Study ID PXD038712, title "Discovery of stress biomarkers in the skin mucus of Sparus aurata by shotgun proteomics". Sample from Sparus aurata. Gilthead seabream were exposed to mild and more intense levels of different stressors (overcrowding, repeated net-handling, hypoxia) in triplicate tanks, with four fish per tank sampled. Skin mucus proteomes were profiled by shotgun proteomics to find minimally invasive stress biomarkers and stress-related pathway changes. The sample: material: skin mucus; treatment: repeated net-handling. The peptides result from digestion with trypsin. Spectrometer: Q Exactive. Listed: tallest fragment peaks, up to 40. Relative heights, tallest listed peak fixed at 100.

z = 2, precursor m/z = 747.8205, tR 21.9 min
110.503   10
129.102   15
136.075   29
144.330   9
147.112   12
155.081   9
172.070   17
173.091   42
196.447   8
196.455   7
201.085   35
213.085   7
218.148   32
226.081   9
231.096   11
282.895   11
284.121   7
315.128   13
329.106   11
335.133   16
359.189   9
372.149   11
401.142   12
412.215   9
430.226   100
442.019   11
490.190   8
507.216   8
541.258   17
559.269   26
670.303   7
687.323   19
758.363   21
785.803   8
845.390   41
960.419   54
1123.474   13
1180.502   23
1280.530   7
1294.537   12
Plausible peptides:
- AENGYDSAQEPDAK (0.99)
Calculated mass: 1493.6270 Da; Precursor error: -0.4 ppm; Source protein: Pre-mRNA-processing factor 39 (PRPF39, A0A671YNW2); Location: 722-735; Species: Sparus aurata; Neutral mass: 1493.626 Da; Order not shown by the fragments: A1-E2, P11-D12
Matched peaks: [(129.102, "y1-H2O"), (136.075, "Imm-Y"), (147.112, "y1"), (172.070, "int. NG"), (173.091, "a2"), (201.085, "b2"), (213.085, "int. PD"), (218.148, "y2"), (284.121, "int. PDA"), (315.128, "b3"), (335.133, "int. NGY"), (372.149, "b4"), (412.215, "y4-H2O"), (430.226, "y4"), (541.258, "y5-H2O"), (559.269, "y5"), (670.303, "y6-NH3"), (687.323, "y6"), (758.363, "y7"), (845.390, "y8"), (960.419, "y9"), (1123.474, "y10"), (1180.502, "y11"), (1294.537, "y12")]